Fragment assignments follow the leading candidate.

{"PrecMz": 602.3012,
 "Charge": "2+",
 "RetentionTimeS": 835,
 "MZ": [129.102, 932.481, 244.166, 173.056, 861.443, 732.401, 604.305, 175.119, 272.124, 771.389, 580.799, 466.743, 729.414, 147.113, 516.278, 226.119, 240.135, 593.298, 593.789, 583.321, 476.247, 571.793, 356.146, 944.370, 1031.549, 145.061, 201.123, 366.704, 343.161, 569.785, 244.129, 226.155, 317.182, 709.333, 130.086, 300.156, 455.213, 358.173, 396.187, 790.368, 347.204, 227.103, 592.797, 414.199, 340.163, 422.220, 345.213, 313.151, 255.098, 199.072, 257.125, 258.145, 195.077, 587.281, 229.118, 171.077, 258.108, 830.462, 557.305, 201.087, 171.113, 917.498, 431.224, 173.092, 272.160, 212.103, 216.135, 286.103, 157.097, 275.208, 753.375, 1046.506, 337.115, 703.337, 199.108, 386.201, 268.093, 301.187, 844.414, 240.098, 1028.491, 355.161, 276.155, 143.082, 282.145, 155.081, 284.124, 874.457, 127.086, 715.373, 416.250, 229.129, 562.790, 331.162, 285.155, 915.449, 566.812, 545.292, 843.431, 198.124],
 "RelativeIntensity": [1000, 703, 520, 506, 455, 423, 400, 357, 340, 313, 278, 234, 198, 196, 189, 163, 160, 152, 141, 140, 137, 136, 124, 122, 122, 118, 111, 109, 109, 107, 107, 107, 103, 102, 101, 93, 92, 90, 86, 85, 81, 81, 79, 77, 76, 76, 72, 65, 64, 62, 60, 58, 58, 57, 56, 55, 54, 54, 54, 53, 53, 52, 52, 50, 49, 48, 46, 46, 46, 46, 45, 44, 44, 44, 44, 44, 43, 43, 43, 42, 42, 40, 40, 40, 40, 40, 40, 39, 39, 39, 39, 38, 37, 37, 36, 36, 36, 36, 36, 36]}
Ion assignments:
175.12	y1+
347.20	y3+
476.25	y4+
604.31	y5+
732.40	y6+
366.70	y6++
861.44	y7+
431.22	y7++
932.48	y8+
466.74	y8++
1031.55	y9+
516.28	y9++
173.06	b1+
272.12	b2+
343.16	b3+
587.28	y5-NH3+
715.37	y6-NH3+
843.43	y7-H2O+
844.41	y7-NH3+
422.22	y7-H2O++
915.45	y8-NH3+
145.06	a1+
244.13	a2+
593.30	precursor-H2O++
593.79	precursor-NH3++
155.08	AT-H2O internal
171.11	VA internal
173.09	AT internal
201.09	AE internal
240.10	QE-H2O internal
240.14	EK-H2O internal
258.11	QE internal
258.15	EK internal
282.15	VAE-H2O internal
300.16	VAE internal
386.20	EKQ internal
Putative peptide: [Carbamyl]-EVAEKQEATR [99%]
Calculated mass: 1202.5891 Da | Explained intensity: 48% | Bond coverage: 8 of 9 | Precursor neutral mass: 1202.588 Da

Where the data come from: The sample was sourced from Homo sapiens. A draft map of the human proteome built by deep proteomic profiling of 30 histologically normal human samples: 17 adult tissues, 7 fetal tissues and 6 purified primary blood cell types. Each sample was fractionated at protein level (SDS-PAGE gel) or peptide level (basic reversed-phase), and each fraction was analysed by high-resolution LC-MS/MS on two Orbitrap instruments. Sample details: clinical group: histologically normal; time: adult; material: natural killer cells; extract: basic reversed-phase peptide fractionation; method: basic reversed-phase fractionation, LTQ Orbitrap Elite; fraction: 06. The digest was prepared with trypsin. The technique used to fragment the peptides was HCD.